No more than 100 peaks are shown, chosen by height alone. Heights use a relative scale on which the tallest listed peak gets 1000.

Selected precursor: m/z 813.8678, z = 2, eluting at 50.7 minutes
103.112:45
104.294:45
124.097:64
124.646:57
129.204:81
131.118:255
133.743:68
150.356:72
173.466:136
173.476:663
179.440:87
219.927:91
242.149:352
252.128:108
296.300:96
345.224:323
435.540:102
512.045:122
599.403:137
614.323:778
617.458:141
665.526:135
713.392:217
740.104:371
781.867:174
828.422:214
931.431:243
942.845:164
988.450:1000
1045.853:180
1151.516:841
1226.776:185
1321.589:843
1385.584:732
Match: LQSM[+15.9949]YGCDVGPDGRL [0.99]
Theoretical neutral mass: 1625.7178 Da
Precursor mass error: +2.0 ppm
Matched intensity: 63%
From protein: HLA class I histocompatibility antigen, B alpha chain (HLA-B, P01889)
Species: Homo sapiens
Measured neutral mass: 1625.721 Da
Order taken from the database: L1-Q2, S3-M4, G10-D12, G13-L15
Marked peaks:
242.149	b2
345.224	y3
614.323	y6
713.392	y7
781.867	p-CH4SO^2
828.422	y8
931.431	y9
988.450	y10
1151.516	y11
1321.589	y13-CH4SO
1385.584	y13

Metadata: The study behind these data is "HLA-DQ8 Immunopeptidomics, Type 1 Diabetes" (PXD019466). The sample comes from Homo sapiens. Sample conditions: material: B lymphoblastoid cells (EBV-transformed), HLA-DQ8 immunopurified peptides; extract: anti-HLA-DQ immunoaffinity, acid elution. No enzymatic digestion preceded the measurement of these peptides. The instrument in this experiment was Orbitrap Fusion.